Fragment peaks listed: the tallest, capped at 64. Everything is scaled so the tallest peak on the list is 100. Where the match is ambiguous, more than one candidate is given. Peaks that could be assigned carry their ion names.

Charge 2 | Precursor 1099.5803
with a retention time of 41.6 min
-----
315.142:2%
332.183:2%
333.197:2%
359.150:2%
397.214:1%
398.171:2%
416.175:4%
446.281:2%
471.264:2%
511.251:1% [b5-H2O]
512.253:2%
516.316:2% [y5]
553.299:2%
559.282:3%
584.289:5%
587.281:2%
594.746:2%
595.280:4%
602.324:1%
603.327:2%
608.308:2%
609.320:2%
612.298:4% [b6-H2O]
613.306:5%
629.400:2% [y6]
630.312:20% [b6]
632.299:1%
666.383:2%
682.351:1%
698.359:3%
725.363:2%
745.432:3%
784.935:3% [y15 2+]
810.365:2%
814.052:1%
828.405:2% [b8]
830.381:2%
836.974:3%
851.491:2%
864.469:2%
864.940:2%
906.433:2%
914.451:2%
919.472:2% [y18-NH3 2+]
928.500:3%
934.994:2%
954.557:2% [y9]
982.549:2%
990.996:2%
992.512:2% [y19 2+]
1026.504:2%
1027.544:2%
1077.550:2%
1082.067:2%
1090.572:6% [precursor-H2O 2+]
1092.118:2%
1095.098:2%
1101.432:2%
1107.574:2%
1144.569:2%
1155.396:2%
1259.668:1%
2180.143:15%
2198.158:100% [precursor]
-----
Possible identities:
1. ITEQGTPTLTDSPLDLAIQGK - 90%
Elemental formula: C95H160N24O35; Calculated monoisotopic mass: 2197.1478 Da; Explained intensity: 54%; Bond coverage: 6 of 20; Taxon: Caulobacter vibrioides; Observed mass: 2197.146 Da

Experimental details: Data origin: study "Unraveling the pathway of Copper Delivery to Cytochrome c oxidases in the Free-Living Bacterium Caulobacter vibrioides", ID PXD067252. Source species: Caulobacter vibrioides NA1000. Experimental condition: strain: NA1000; material: whole cells. The proteins underwent trypsin digestion. For these measurements the instrument was timsTOF Pro.